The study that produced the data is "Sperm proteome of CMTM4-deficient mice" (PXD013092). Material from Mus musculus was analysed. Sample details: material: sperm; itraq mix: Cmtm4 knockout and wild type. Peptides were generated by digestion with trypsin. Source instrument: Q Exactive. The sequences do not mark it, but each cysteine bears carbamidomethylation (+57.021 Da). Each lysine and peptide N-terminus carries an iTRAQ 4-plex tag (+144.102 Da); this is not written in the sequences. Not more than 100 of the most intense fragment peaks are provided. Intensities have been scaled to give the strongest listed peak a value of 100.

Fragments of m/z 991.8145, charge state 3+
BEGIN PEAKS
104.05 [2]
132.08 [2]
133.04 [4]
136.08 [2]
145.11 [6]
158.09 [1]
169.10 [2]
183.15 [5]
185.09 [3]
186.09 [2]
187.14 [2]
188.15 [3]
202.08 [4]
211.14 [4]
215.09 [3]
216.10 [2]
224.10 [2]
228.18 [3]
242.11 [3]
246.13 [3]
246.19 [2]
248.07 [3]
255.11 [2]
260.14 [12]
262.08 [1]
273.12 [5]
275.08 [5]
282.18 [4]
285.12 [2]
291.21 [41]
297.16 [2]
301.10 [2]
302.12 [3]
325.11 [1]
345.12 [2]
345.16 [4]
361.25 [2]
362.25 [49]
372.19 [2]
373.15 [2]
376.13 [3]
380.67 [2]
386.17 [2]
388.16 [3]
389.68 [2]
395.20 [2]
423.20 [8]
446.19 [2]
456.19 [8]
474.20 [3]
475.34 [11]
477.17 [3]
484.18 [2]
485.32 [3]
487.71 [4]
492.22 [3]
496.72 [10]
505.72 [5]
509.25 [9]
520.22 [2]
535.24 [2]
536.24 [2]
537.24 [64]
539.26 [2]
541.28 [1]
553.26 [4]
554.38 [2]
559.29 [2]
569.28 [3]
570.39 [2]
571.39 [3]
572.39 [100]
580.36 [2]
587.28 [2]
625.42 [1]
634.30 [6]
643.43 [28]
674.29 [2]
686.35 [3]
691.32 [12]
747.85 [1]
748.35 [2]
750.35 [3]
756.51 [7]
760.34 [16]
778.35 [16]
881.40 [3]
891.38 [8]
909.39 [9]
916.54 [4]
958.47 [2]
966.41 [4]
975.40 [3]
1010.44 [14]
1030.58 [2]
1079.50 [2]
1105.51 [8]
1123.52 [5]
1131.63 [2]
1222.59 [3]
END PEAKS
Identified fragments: 291.21 [y1], 362.25 [y2], 475.34 [y3], 572.39 [y4], 643.43 [y5], 756.51 [y6], 916.54 [y7], 1030.58 [y8], 1131.63 [y9], 260.14 [b1], 423.20 [b2], 537.24 [b3], 634.30 [b4], 691.32 [b5], 778.35 [b6], 909.39 [b7], 1010.44 [b8], 1123.52 [b9], 1222.59 [b10], 554.38 [y4-H2O], 520.22 [b3-NH3], 674.29 [b5-NH3], 760.34 [b6-H2O], 891.38 [b7-H2O], 1105.51 [b9-H2O], 395.20 [a2], 509.25 [a3], 750.35 [a6], 881.40 [a7], 158.09 [internal-NA-CO], 169.10 [internal-AP], 183.15 [internal-PL-CO], 186.09 [internal-NA], 202.08 [internal-SN], 211.14 [internal-PL], 216.10 [internal-TN], 224.10 [internal-PGS-H2O], 242.11 [internal-PGS], 248.07 [internal-SC], 255.11 [internal-SNA-H2O], 262.08 [internal-CT], 273.12 [internal-SNA], 275.08 [internal-NC], 282.18 [internal-LAP], 345.16 [internal-CLA], 372.19 [internal-VSNA], 373.15 [internal-PGSM], 376.13 [internal-TNC], 388.16 [internal-NCL], 474.20 [internal-PGSMT], 477.17 [internal-CTTN], 587.28 [internal-PGSMTI], 104.05 [imm M], 133.04 [imm C(cam)], 136.08 [imm Y], 145.11 [tag ion]
Plausible peptides: {"DYNPGSMTIVSNASCTTNCLAPLAK": 0.99}
Elemental formula: C119[13C]6H205N33[15N]2O42S3 | Theoretical neutral mass: 2972.4285 Da | Mass error: -2.3 ppm | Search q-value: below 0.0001 | From protein: Glyceraldehyde-3-phosphate dehydrogenase, testis-specific (Gapdhs, Q64467) | Residues whose order the peaks leave open: S11-T16